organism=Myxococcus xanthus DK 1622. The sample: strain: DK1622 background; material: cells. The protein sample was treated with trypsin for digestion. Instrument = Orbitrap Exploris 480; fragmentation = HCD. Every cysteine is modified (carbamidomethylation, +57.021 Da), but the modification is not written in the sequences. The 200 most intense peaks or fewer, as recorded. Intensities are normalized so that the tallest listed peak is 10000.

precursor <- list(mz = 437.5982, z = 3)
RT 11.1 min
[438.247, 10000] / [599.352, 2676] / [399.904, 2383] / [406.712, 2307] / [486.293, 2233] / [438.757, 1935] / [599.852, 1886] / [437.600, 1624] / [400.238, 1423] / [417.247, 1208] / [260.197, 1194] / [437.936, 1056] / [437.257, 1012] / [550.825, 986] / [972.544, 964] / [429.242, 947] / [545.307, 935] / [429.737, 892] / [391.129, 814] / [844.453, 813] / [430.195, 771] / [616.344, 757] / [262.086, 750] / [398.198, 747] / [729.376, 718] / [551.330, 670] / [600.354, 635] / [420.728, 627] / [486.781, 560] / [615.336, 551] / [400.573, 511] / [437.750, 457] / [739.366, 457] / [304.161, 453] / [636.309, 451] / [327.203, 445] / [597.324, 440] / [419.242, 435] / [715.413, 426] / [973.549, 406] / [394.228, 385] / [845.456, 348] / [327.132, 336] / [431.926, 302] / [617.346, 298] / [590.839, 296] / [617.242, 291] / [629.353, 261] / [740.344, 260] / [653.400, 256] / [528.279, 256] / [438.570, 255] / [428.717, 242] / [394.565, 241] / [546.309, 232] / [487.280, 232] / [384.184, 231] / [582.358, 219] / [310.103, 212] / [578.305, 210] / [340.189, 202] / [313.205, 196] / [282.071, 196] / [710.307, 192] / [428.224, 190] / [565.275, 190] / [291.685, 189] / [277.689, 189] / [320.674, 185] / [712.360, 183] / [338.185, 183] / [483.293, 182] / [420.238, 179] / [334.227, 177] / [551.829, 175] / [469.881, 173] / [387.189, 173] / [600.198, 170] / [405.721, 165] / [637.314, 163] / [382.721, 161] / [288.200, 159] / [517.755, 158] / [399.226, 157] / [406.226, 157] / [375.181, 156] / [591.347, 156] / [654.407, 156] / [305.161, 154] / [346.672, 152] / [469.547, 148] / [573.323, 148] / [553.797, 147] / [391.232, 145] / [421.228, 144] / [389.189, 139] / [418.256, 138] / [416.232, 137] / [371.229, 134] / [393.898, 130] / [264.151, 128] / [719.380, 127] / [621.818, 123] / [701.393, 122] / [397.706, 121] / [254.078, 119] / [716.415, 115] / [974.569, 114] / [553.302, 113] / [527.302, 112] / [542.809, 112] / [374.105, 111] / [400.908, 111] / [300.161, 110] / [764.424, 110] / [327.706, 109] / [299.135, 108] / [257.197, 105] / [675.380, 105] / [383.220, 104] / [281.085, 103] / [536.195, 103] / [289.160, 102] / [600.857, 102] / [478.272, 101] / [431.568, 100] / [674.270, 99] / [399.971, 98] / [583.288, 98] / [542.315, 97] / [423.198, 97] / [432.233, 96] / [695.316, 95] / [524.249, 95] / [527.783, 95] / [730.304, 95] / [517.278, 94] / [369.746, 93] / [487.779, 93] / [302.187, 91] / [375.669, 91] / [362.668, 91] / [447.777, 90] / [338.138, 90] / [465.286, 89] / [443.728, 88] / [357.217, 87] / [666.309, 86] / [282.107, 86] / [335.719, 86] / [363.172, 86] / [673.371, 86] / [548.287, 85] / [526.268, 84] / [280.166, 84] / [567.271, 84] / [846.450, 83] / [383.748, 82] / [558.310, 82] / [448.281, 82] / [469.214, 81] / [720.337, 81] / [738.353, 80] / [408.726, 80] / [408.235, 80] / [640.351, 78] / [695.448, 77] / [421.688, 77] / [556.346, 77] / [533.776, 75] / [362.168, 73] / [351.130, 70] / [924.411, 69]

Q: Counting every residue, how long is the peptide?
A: Number of residues: 11.

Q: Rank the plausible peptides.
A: LPKKEVAQLER - 0.99

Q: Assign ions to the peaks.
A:
- y10^2, 599.352
- y10^3, 399.904
- y10^2+i, 599.852
- prec^3, 437.600
- y10^3+i, 400.238
- y3, 417.247
- prec^3+i, 437.936
- y9^2, 550.825
- y8, 972.544
- y4, 545.307
- y7, 844.453
- y5, 616.344
- y9^2+i, 551.330
- y10^2+2i, 600.354
- y8^2, 486.781
- y10^3+2i, 400.573
- y2, 304.161
- y6, 715.413
- y8+i, 973.549
- y7+i, 845.456
- prec-NH3^3, 431.926
- y5+i, 617.346
- y10-NH3^2, 590.839
- internal-PKKEVA, 653.400
- y4-NH3, 528.279
- y4+i, 546.309
- y8^2+i, 487.280
- internal-PKKEV, 582.358
- internal-PKKE, 483.293
- y9^2+2i, 551.829
- internal-PKKEVA+i, 654.407
- y2+i, 305.161
- y4-H2O^2, 264.151
- y6+i, 716.415
- y4-H2O, 527.302
- y10^3+3i, 400.908
- y5-NH3^2, 300.161
- y10^2+3i, 600.857
- y8-NH3^2, 478.272
- y9-NH3^2, 542.315
- y8^2+2i, 487.779
- b8^2, 447.777
- b7^2, 383.748
- b8^2+i, 448.281
- b6, 695.448